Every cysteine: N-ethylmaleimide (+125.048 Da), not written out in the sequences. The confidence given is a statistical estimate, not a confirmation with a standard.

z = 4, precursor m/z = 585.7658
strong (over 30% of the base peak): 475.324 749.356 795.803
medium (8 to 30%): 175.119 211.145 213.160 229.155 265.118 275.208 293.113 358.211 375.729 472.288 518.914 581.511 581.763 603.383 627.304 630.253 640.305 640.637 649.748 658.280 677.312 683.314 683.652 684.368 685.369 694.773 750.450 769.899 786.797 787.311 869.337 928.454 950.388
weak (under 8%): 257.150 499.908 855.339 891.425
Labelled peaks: 265.118 is a2; 275.208 is y2; 293.113 is b2; 375.729 is y6 2+; 475.324 is y4; 581.511 is precursor-NH3 4+; 581.763 is precursor-NH3 4+ iso1; 603.383 is y5; 627.304 is y11 2+; 630.253 is b10 2+; 640.305 is y16 3+; 640.637 is y16 3+ iso1; 658.280 is b5; 683.314 is y17 3+; 683.652 is y17 3+ iso1; 694.773 is b11 2+; 750.450 is y6; 786.797 is b13-H2O 2+; 795.803 is b13 2+; 869.337 is b14 2+; 891.425 is y15 2+; 950.388 is b7
Leading candidate: YEEHVEYHGDESDFQSLKK
How sure: confident, 99%
Not ruled out: nothing close
Modifications: none; Chemical formula: C103H146N26O37; Calculated monoisotopic mass: 2339.0342 Da; Precursor mass error: -0.1 ppm; Intensity explained: 65%; Bond coverage: 12 of 18; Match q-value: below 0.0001; Measured neutral mass: 2339.034 Da; Stretches of unproven order: Y1-E2, E6-Y7, G9-D10, S12-D13, S16-L17

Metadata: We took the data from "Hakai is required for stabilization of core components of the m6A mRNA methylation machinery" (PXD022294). The sample was obtained from Drosophila melanogaster. Sample details: strain: S2R+; material: cells; genotype: control knockdown (lacZ dsRNA). The digesting enzyme was trypsin. Mass spectrometer: Q Exactive Plus. Fragmentation method: HCD.